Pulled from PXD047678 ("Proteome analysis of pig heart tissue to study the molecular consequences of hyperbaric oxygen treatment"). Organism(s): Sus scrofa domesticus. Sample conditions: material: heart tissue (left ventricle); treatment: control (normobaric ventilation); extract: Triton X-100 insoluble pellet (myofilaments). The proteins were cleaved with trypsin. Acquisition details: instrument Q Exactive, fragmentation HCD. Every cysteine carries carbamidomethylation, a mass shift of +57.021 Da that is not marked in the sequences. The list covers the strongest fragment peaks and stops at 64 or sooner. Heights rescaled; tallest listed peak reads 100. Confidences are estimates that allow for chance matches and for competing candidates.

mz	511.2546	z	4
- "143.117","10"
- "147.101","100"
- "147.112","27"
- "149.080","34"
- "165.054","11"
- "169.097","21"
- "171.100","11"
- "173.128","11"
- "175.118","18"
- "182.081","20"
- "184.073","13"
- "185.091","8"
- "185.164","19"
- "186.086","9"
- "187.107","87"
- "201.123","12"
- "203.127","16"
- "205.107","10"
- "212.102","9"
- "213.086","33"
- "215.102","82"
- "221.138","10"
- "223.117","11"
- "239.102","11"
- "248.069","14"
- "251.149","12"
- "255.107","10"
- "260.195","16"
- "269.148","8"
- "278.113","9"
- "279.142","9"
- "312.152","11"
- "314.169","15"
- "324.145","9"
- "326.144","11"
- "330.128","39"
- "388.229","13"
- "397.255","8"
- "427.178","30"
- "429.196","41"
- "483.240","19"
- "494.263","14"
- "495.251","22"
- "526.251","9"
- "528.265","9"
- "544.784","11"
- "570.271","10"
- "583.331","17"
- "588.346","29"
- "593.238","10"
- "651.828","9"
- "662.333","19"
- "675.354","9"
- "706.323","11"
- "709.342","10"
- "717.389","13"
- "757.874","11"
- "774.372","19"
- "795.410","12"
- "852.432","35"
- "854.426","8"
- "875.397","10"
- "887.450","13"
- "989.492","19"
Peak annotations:
147.112 y1
260.195 y2
397.255 y3
583.331 y4
795.410 y6
852.432 y7
989.492 y8
495.251 y8^2
544.784 y9^2
651.828 y11^2
709.342 y12^2
757.874 y13^2
215.102 b2
314.169 b3
429.196 b4
528.265 b5
187.107 a2
312.152 internal-DVP
330.128 internal-DVD
427.178 internal-DVPD
526.251 internal-PDVDV
Proposed sequence: VDVDVPDVDVHGPDWHLK, high
PTMs: none
Elemental formula: C92H136N24O29
Calculated mass: 2040.9905 Da
Precursor error: -0.6 ppm
Share of listed intensity explained: 44%
Backbone bonds with an ion: 14 of 17